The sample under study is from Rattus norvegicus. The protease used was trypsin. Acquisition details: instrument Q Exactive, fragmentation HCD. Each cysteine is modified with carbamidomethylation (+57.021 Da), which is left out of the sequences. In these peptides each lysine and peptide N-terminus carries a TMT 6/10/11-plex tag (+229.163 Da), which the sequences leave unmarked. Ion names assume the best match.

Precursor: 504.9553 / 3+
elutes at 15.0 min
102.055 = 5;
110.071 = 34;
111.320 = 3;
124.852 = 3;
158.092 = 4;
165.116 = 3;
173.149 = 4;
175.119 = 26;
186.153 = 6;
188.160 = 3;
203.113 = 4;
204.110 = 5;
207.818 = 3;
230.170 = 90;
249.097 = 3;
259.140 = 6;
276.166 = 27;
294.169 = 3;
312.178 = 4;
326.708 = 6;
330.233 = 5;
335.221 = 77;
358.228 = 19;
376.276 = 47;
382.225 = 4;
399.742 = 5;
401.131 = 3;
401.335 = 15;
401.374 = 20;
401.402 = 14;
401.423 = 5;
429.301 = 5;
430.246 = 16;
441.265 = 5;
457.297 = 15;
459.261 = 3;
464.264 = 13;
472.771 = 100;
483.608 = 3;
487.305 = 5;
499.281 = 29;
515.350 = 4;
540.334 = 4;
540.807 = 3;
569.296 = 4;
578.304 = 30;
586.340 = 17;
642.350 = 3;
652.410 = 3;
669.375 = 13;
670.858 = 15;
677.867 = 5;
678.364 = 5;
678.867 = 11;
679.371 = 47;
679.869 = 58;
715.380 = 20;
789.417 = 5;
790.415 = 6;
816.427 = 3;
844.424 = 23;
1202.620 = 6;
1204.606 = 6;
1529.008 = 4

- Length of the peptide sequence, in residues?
  8 residues in total.

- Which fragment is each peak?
  y1+ = 376.276, y3++ = 335.221, y4++ = 399.742, y5++ = 464.264, b1+ = 358.228, b2+ = 457.297, b3+ = 586.340, b4+ = 715.380, b5+ = 844.424, b7++ = 569.296, y2-NH3+ = 515.350, y3-NH3+ = 652.410, y3-NH3++ = 326.708, a1+ = 330.233, a2+ = 429.301, a5+ = 816.427, precursor-NH3+++ = 499.281, Imm-E = 102.055, Imm-H = 110.071, intact tag = 230.170

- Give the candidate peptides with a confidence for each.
  QVEEEHRK
Match confidence: very high

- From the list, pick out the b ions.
  b1, b2, b3, b4, b5 and b7.